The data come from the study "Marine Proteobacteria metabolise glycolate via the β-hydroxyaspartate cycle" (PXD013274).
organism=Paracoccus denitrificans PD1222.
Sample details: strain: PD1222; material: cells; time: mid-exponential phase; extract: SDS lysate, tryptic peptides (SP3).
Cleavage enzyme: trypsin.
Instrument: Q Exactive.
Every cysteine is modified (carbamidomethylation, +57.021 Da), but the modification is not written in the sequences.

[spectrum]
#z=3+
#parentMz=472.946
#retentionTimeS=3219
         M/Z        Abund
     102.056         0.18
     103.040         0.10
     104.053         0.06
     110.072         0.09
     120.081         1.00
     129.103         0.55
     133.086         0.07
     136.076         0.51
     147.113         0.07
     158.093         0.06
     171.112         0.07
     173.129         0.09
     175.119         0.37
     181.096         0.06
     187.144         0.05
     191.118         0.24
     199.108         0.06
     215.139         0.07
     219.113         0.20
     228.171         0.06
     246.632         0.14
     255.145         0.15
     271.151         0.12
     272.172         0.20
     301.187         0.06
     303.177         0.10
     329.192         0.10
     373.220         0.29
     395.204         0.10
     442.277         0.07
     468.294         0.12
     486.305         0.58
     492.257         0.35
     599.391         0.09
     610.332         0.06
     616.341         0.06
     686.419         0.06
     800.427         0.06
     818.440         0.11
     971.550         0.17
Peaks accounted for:
mz,ion
175.12,y1
272.17,y2
373.22,y3
486.31,y4
599.39,y5
686.42,y6
971.55,y9
219.11,b2
818.44,b8
158.09,y1-NH3
255.15,y2-NH3
468.29,y4-H2O
800.43,b8-H2O
191.12,a2
171.11,int. AV
181.10,int. PT-H2O
187.14,int. LT-CO
199.11,int. PT
215.14,int. LT
228.17,int. VK
120.08,Imm-F
Shortlist:
1. FAVKPTSSILTPR	0.99
Formula: C65H109N17O18
Theoretical neutral mass: 1415.8136 Da
Intensity explained: 59%
Backbone bonds with an ion: 8 of 12
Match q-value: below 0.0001
From protein: Chorismate synthase (aroC, A1BA52)
Position in protein: 297-309
Observed mass: 1415.816 Da
Order taken from the database: F1-A2, V3-K4, P5-S7